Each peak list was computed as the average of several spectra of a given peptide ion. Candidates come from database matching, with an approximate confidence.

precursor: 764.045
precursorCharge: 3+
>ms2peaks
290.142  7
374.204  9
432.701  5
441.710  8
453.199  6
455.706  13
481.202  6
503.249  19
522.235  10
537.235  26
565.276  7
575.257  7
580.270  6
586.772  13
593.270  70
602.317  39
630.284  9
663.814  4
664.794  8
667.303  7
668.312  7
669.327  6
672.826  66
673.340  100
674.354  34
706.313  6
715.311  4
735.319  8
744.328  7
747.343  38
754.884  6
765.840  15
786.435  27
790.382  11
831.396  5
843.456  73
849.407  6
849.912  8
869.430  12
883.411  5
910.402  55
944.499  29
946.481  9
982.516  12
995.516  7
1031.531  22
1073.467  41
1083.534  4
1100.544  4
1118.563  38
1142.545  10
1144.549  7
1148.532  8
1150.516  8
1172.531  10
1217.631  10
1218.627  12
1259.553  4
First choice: HAGAGAGAPGYYVSSTGIAVEQAR, 0.99
PTMs: none
Chemical formula: C99H152N30O33
Monoisotopic mass: 2289.1138 Da
Intensity explained: 62%
Residues the ladder does not order: H1-G7, P9-G10, I18-A19, E21-R24
Assigned peaks:
| m/z | ion |
|---|---|
| 455.706 | b11(2+) |
| 481.202 | internal-PGYY |
| 503.249 | y4 |
| 522.235 | b7 |
| 537.235 | b12(2+) |
| 565.276 | a8 |
| 575.257 | b8-H2O |
| 580.270 | internal-PGYYV |
| 586.772 | b13(2+) |
| 593.270 | b8 |
| 602.317 | y5 |
| 630.284 | b14(2+) |
| 664.794 | b15-H2O(2+) |
| 667.303 | internal-PGYYVS |
| 715.311 | b16-H2O(2+) |
| 747.343 | b10 |
| 786.435 | y7 |
| 843.456 | y8 |
| 849.407 | y16(2+) |
| 849.912 | y16(2+)+i |
| 910.402 | b11 |
| 944.499 | y9 |
| 1031.531 | y10 |
| 1073.467 | b12 |
| 1100.544 | y11-H2O |
| 1118.563 | y11 |
| 1144.549 | a13 |
| 1172.531 | b13 |
| 1217.631 | y12 |
| 1218.627 | y12+i |
| 1259.553 | b14 |

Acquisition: Sample: Zea mays. The data were collected using CID fragmentation.